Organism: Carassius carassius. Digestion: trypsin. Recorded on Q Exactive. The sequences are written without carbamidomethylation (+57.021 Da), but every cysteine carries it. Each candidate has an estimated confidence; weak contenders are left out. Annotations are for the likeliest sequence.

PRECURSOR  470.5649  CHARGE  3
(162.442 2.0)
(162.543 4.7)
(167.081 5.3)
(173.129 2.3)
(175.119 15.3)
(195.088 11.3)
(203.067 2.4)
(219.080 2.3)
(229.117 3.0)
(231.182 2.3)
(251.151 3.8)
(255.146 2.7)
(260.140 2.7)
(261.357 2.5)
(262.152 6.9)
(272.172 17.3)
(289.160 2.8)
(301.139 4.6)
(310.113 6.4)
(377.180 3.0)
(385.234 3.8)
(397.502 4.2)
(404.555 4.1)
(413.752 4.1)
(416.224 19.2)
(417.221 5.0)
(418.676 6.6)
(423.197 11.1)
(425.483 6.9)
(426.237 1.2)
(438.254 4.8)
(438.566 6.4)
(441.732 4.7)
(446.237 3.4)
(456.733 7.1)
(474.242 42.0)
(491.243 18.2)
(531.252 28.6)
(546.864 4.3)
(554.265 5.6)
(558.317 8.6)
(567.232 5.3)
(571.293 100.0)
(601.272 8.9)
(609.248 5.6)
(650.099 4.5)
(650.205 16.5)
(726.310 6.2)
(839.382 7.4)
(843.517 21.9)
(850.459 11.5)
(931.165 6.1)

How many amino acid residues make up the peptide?
Peptide length = 13 residues.

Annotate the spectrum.
y1 +R 175.119
y2 +N 289.160
y3 +Q 417.221
y4 +G 474.242
y5 +P 571.293
b2 +LD 229.117
b4 +GH 423.197
b8 839.382
y5-NH3 554.265
internal DGH 310.113

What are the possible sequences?
LDGHLSTDPGQNR 0.99

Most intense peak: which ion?
The annotation at m/z 571.293 is y5, which stands for the last 5 residues (PGQNR), charge 1+.

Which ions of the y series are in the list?
y1, y2, y3, y4 and y5.

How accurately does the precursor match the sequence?
Theoretical m/z 470.5638; mass error +2.4 ppm.

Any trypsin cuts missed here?
None were missed.